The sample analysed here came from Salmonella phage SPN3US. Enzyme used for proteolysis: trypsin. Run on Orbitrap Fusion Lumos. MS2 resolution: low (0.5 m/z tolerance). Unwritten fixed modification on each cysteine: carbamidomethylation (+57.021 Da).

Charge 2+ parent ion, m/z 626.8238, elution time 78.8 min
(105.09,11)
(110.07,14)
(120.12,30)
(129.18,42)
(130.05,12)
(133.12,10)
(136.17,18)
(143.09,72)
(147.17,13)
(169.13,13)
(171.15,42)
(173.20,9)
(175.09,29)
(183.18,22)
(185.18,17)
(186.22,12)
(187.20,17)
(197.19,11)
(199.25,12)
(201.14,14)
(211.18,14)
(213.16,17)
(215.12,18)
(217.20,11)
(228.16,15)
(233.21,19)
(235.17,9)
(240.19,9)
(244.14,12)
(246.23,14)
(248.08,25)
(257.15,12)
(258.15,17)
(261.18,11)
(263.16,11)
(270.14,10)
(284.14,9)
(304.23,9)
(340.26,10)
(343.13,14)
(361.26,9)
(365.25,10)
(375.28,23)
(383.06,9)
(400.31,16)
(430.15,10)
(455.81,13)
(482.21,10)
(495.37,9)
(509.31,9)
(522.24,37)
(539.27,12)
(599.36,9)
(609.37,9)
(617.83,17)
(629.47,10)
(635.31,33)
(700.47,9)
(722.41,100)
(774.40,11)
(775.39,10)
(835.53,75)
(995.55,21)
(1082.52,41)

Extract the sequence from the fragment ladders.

The precursor m/z of 626.8238 at charge 2+ translates to a neutral mass of 1251.633 Da.

The y-ion series, read from the C-terminus, with a start of 19.018 (water plus a proton):
y1 175.09: +156.07 = R
y2 304.23: +129.14 = E
y3 375.28: +71.05 = A
y4 522.24: +146.96 = F
y5 635.31: +113.07 = L/I
y6 722.41: +87.10 = S
y7 835.53: +113.12 = L/I
y8 995.55: +160.02 = C(+57.02)
y9 1082.52: +86.97 = S
Gap between the last y ion and the whole peptide (MH+): 170.12 = tentatively A + V, or G + L/I, order unknown

b ions: N-terminus first, starting mass one proton (1.007):
b2 171.15: +170.14 = tentatively A + V, or G + L/I, order unknown
b3 258.15: +87.00 = S

Sequence with mass gaps: [170.14]SCLSLFAER. Leu and Ile weigh the same, so both are written L.

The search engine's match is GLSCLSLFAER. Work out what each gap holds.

170.14 Da is GL, whose residues add up to 170.106.
Peptide mass: 1251.628 Da (calculated).

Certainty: confident, 99%
Fragment ions:
722.41,y6+
835.53,y7+
143.09,a2+
171.15,b2+
1082.52,y9+
522.24,y4+
635.31,y5+
120.12,immonium F
175.09,y1+
375.28,y3+
995.55,y8+
258.15,b3+
617.83,prec-H2O++
304.23,y2+
240.19,b3-H2O+